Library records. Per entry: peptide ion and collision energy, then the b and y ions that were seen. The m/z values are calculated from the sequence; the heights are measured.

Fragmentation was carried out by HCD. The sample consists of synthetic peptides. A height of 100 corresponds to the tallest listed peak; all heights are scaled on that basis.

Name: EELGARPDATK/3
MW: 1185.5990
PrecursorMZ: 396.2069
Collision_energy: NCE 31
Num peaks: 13
147.113 27 y1
248.160 10 y2
259.092 6 b2
266.142 1 y5²⁺
319.198 15 y3
344.193 5 y6²⁺
379.711 9 y7²⁺
408.222 100 y8²⁺
464.764 29 y9²⁺
529.285 2 y10²⁺
531.277 13 y5
758.416 1 y7
815.437 5 y8

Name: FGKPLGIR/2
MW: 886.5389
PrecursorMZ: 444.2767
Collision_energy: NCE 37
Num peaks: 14
175.119 13 y1
205.097 1 b2
272.168 2 b5²⁺
278.184 7 y5²⁺
288.203 1 y2
333.192 1 b3
342.232 2 y6²⁺
345.224 8 y3
370.742 1 y7²⁺
430.245 1 b4
458.309 9 y4
555.361 100 y5
683.456 3 y6
740.478 9 y7

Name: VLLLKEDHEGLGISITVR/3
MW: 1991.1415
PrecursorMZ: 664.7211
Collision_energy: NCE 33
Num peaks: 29
175.119 24 y1
213.160 100 b2
274.187 2 y2
326.244 36 b3
375.235 11 y3
439.328 6 b4
474.779 9 b8²⁺
488.319 12 y4
539.301 12 b9²⁺
567.811 22 b10²⁺
575.351 75 y5
591.336 14 y11²⁺
624.353 2 b11²⁺
648.849 7 y12²⁺
652.864 9 b12²⁺
688.435 21 y6
713.370 23 y13²⁺
745.457 98 y7
777.418 68 y14²⁺
833.960 70 y15²⁺
858.541 18 y8
890.502 90 y16²⁺
915.562 79 y9
947.044 16 y17²⁺
948.551 8 b8
1044.605 31 y10
1181.664 15 y11
1296.691 6 y12
1425.733 3 y13

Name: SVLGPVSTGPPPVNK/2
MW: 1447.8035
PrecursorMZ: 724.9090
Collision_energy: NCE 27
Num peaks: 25
147.113 9 y1
187.108 55 b2
261.156 22 y2
300.192 18 b3
357.213 17 b4
360.224 2 y3
454.266 5 b5
457.277 14 y4
546.806 100 y11²⁺
553.334 6 b6
554.330 18 y5
575.317 71 y12²⁺
631.859 95 y13²⁺
640.366 1 b7
651.382 63 y6
681.393 2 y14²⁺
708.404 58 y7
798.436 5 b9
809.452 41 y8
896.484 99 y9
995.552 11 y10
1092.605 77 y11
1149.626 86 y12
1188.662 5 b13
1262.710 27 y13

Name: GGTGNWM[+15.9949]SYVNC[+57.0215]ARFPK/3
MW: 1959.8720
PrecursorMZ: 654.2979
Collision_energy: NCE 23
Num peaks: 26
115.050 3 b2
147.113 1 y1
216.098 12 b3
244.166 4 y2
273.119 5 b4
309.690 1 y5²⁺
387.162 4 b5
389.705 1 y6²⁺
391.234 2 y3
446.727 8 y7²⁺
496.261 8 y8²⁺
547.335 1 y4
573.242 2 b6
577.792 8 y9²⁺
618.372 2 y5
621.308 48 y10²⁺
694.826 82 y11²⁺
778.403 3 y6
787.866 100 y12²⁺
844.887 46 y13²⁺
873.398 83 y14²⁺
892.446 7 y7
907.891 1 b16²⁺
923.922 12 y15²⁺
991.514 3 y8
1241.609 2 y10

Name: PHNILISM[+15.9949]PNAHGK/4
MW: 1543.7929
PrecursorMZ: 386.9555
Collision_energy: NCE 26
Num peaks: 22
147.113 3 y1
204.134 8 y2
231.627 2 b4²⁺
235.119 39 b2
257.459 1 y7³⁺
286.469 1 y8³⁺
288.169 3 b5²⁺
312.167 14 y6²⁺
341.193 7 y3
349.162 37 b3
385.684 14 y7²⁺
412.230 6 y4
429.200 22 y8²⁺
462.246 78 b4
485.742 18 y9²⁺
526.273 4 y5
542.284 2 y10²⁺
575.330 26 b5
623.326 100 y6
688.414 1 b6
770.361 5 y7
857.393 14 y8

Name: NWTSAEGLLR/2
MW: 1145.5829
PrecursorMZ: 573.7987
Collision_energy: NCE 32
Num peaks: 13
175.119 9 y1
288.203 4 y2
301.130 28 b2
401.287 1 y3
402.177 6 b3
423.738 1 y8²⁺
458.309 16 y4
516.777 1 y9²⁺
587.351 17 y5
658.388 22 y6
745.420 53 y7
846.468 100 y8
1032.547 2 y9

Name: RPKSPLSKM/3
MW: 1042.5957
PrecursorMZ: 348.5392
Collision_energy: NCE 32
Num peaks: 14
150.058 32 y1
191.632 4 b3²⁺
235.148 38 b4²⁺
254.161 100 b2
278.153 46 y2
283.674 17 b5²⁺
288.165 45 y5²⁺
365.185 65 y3
382.256 93 b3
469.288 27 b4
478.269 42 y4
575.322 21 y5
679.425 8 b6
766.457 4 b7